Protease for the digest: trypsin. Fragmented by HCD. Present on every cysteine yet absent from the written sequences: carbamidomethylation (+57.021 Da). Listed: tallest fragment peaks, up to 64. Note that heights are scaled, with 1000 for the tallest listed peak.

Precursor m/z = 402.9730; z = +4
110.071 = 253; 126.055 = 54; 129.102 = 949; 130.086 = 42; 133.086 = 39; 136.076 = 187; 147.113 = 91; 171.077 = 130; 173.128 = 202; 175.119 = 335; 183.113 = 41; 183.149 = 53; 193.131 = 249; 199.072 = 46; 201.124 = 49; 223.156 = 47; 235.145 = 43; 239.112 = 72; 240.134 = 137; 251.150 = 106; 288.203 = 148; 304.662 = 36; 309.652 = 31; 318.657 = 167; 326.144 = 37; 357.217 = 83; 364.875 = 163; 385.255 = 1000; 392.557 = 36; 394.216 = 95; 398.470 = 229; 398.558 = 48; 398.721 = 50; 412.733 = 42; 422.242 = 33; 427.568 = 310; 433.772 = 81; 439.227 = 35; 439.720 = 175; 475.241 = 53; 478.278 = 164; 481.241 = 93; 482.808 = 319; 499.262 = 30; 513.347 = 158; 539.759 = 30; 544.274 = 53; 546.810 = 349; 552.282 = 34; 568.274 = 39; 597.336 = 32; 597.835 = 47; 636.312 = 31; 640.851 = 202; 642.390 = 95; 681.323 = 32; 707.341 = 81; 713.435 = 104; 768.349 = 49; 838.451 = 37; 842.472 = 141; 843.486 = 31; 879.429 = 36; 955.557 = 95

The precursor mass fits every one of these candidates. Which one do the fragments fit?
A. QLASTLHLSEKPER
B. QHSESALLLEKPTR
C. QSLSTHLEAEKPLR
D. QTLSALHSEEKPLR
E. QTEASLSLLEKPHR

QSLSTHLEAEKPLR, labeled C.

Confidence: confident
Annotation: 175.12 = y1 +R, 288.20 = y2 +L, 385.26 = y3 +P, 193.13 = y3++, 513.35 = y4 +K, 642.39 = y5 +E, 713.44 = y6 +A, 357.22 = y6++, 842.47 = y7 +E, 955.56 = y8 +L, 478.28 = y8++, 546.81 = y9++ +H, 364.88 = y9+++, 597.34 = y10++ +T, 398.56 = y10+++, 640.85 = y11++ +S, 427.57 = y11+++, 412.73 = y7-H2O++, 199.07 = b2-NH3, 636.31 = b6-H2O, 318.66 = b6-H2O++, 879.43 = b8-NH3, 439.72 = b8-H2O++, 475.24 = b9-H2O++, 539.76 = b10-H2O++, 398.47 = precursor-H2O++++, 398.72 = precursor-NH3++++, 173.13 = internal SL-CO, 183.11 = internal SL-H2O, 201.12 = internal SL, 223.16 = internal HL-CO, 239.11 = internal TH, 251.15 = internal HL, 326.14 = internal STH, 439.23 = internal LSTH, 481.24 = internal THLE, 110.07 = imm H, 597.84 = y10++ iso1